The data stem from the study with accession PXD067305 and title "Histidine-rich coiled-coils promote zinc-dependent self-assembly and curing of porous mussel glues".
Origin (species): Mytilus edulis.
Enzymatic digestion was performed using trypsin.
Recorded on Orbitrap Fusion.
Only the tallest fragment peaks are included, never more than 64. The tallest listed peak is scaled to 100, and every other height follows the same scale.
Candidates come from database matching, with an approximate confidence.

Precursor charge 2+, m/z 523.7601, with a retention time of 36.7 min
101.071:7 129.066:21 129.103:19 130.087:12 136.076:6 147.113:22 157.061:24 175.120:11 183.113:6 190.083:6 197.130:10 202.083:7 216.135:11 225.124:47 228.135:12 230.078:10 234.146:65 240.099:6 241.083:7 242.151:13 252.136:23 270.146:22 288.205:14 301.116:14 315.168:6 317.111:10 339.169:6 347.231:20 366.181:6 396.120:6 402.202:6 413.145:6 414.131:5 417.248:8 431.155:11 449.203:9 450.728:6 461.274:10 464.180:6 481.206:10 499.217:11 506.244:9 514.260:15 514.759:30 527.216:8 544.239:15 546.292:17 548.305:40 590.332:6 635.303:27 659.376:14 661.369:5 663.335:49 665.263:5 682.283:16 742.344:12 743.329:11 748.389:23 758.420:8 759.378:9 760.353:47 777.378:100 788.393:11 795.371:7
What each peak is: 147.113 -> y1+ +K; 234.146 -> y2+ +S; 347.231 -> y3+ +L; 461.274 -> y4+ +N; 548.305 -> y5+ +S; 663.335 -> y6+ +D; 777.378 -> y7+ +N; 157.061 -> b1+ +[Formyl]-Q; 270.146 -> b2+ +L; 499.217 -> b4+ +ND; 129.103 -> y1-H2O+; 130.087 -> y1-NH3+; 216.135 -> y2-H2O+; 760.353 -> y7-NH3+; 252.136 -> b2-H2O+; 366.181 -> b3-H2O+; 481.206 -> b4-H2O+; 682.283 -> b6-H2O+; 795.371 -> b7-H2O+; 129.066 -> a1+; 242.151 -> a2+; 514.759 -> precursor-H2O++; 202.083 -> internal-SN; 228.135 -> internal-LN; 230.078 -> internal-ND; 315.168 -> internal-SNL; 317.111 -> internal-NDS; 402.202 -> internal-SNLS; 431.155 -> internal-NDSN; 101.071 -> immonium Q
Top hit: [Formyl]-QLNDSNLSK
Confidence: fairly confident, 90%
PTMs: formylation on the N-terminus; Calculated monoisotopic mass: 1045.5040 Da; Error: +1.6 ppm; Backbone bonds with an ion: 8 of 8; Order not fixed by the main ion series: none